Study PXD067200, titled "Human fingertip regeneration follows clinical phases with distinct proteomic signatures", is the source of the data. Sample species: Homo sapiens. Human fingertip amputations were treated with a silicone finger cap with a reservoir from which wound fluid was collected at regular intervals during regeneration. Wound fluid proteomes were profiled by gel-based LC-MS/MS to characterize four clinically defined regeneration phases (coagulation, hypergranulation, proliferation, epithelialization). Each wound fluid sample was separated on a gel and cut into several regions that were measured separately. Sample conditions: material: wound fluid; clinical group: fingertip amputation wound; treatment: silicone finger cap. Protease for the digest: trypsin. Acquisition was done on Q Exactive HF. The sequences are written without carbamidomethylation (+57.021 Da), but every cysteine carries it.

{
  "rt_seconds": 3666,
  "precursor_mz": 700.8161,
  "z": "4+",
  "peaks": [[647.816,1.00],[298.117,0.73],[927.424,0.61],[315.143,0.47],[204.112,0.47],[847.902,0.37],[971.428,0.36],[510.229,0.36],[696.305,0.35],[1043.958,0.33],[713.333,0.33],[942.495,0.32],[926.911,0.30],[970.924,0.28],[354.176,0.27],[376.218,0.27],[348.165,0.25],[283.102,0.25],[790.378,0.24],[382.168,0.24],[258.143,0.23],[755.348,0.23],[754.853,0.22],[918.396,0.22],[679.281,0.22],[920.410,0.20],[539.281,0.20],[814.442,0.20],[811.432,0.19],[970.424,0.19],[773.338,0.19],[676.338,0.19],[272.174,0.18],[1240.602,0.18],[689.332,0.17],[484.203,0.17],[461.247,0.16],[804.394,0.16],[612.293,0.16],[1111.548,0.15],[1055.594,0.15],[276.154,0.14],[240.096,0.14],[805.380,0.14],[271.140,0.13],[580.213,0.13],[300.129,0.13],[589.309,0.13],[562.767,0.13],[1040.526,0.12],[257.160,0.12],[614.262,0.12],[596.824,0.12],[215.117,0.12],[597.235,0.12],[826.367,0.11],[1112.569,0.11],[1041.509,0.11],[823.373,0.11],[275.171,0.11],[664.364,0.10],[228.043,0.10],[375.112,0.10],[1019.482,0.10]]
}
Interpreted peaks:
  275.171 y2 +QK
  376.218 y3 +T
  539.281 y4 +Y
  676.338 y5 +H
  790.378 y6 +N
  1040.526 y8 +LH
  1111.548 y9 +A
  1240.602 y10 +E
  689.332 y11++ +H
  926.911 y15++
  970.424 y16++ +S
  1043.958 y17++ +F
  696.305 y17+++
  315.143 b2 +WQ
  257.160 y2-H2O
  258.143 y2-NH3
  612.293 y10-NH3++
  918.396 y15-NH3++
  298.117 b2-NH3
  597.235 b5-H2O
  271.140 internal-GNV
  970.924 y16++ M+1
  971.428 y16++ M+2
Shortlist: {"WQEGNVFSCS[Dehydrated]VM[Oxidation]HEALHNHYTQK": "55%", "WQE[Dehydrated]GNVFSCSVM[Oxidation]HEALHNHYTQK": "25%", "WQEGNVFS[Dehydrated]CSVM[Oxidation]HEALHNHYTQK": "5%"}
The peaks do not settle the modification site.
From protein: Immunoglobulin heavy constant gamma 4 (IGHG4, P01861)
Location: 297-319